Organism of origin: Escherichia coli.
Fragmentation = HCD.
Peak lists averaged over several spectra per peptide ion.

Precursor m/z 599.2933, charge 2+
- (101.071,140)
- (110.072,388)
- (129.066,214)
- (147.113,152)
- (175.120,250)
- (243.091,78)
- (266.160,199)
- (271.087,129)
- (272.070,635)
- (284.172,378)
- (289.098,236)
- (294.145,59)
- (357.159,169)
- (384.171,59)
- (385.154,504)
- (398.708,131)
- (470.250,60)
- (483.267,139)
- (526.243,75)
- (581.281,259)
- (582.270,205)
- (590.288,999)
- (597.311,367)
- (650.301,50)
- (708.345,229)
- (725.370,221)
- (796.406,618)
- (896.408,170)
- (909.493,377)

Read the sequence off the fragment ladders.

With m/z 599.2933 and charge 2+, the precursor has a neutral mass of 1196.572 Da.

y series, read from the C-terminus, beginning at water plus a proton (19.018):
y1 147.113: +128.095 = K
y2 284.172: +137.059 = H
y4 483.267: +199.095 = a gap consistent with A + Q
y5 597.311: +114.044 = N
y6 725.370: +128.059 = Q
y7 796.406: +71.036 = A
y8 909.493: +113.087 = L/I
Last y ion to MH+: 288.09 = residues left unassigned

Result: {288.09}LAQN{199.095}HK, incomplete where a mass is shown. L = Leu or Ile.

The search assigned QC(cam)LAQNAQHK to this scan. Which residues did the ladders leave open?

The gap of 288.09 is QC(cam), calculated 288.089.
The gap of 199.095 is AQ, calculated 199.096.
Whole peptide: calculated 1196.572 Da, measured 1196.572.

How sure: high
Peak labels: 147.11: y1, 284.17: y2, 483.27: y4, 597.31: y5, 725.37: y6, 796.41: y7, 398.71: y7++, 909.49: y8, 289.10: b2, 526.24: b9++, 266.16: y2-H2O, 708.35: y6-NH3, 271.09: b2-H2O, 272.07: b2-NH3, 384.17: b3-H2O, 385.15: b3-NH3, 896.41: b8-H2O, 101.07: a1, 590.29: parent-H2O++, 110.07: H immonium